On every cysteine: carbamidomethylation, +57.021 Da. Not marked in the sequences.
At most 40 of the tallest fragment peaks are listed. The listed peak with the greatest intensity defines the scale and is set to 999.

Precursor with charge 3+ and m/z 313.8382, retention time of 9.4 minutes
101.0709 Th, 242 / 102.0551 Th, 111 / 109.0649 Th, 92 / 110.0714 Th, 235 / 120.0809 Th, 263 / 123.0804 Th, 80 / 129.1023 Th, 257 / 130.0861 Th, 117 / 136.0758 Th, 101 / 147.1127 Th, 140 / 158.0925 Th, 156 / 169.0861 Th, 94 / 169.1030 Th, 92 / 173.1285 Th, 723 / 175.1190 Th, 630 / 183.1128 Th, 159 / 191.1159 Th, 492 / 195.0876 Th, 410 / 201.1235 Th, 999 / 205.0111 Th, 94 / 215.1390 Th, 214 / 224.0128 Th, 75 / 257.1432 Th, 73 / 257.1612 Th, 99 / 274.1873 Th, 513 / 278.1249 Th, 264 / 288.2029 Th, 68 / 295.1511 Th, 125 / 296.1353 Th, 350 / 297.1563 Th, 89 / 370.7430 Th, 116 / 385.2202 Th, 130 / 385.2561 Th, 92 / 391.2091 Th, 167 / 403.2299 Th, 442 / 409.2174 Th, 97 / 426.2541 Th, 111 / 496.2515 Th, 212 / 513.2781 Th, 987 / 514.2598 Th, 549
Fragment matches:
- 175.1190: y1 +R
- 274.1873: y2 +V
- 403.2299: y3 +E
- 195.0876: b2 +GH
- 296.1353: b3 +T
- 409.2174: b4 +I
- 158.0925: y1-17
- 257.1612: y2-17
- 385.2202: y3-18
- 513.2781: y4-18
- 514.2598: y4-17
- 257.1432: y4-18^2
- 278.1249: b3-18
- 391.2091: b4-18
- 215.1390: TI internal
- 101.0709: immonium Q
- 102.0551: immonium E
- 110.0714: immonium H
Best hit: GHTIQEVR
Confidence: 99%
Other contenders: none close
Modified residues: none
Molecular formula: C39H66N14O13
Theoretical neutral mass: 938.4934 Da
Precursor mass error: -0.6 ppm
Matched intensity: 55%
Backbone bonds with an ion: 6 of 7
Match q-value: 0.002
Precursor neutral mass: 938.493 Da
Stretches of unproven order: G1-H2

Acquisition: Proteins were proteolysed with trypsin. Peptides were fragmented with HCD and the spectra were recorded on Orbitrap Exploris 480.